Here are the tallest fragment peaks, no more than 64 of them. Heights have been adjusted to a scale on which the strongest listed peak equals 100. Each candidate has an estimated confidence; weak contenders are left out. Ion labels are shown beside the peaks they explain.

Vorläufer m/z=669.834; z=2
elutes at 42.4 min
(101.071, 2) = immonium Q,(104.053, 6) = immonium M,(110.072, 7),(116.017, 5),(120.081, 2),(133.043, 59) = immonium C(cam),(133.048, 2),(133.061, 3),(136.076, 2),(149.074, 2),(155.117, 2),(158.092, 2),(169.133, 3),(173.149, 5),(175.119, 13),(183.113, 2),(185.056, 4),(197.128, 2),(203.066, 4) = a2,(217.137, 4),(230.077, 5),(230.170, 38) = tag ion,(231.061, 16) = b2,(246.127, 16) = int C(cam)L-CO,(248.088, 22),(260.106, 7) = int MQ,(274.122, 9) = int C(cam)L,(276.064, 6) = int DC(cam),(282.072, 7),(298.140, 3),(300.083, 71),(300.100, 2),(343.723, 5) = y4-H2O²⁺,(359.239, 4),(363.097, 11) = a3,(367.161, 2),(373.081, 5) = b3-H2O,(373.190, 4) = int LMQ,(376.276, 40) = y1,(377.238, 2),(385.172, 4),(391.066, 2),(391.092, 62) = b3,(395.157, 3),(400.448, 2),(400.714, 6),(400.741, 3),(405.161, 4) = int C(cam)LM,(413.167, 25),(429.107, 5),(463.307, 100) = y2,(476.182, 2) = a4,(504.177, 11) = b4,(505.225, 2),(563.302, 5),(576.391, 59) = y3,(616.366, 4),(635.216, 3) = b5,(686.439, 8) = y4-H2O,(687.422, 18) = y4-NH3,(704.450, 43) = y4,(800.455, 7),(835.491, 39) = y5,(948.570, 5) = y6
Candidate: DDC(cam)LMQLSK(tmt)
Certainty: almost certain, 99%
Matched intensity: 71%
Backbone bonds with an ion: 7 of 8
Protein match: Lambda-crystallin homolog (Cryl1, Q811X6)
Organism: Rattus norvegicus
Precursor neutral mass: 1337.653 Da
Residues whose order the peaks leave open: none

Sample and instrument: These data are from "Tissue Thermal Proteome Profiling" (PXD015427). Organism(s): Rattus norvegicus. The protease used was trypsin. Fragmentation by HCD; spectra measured on Q Exactive.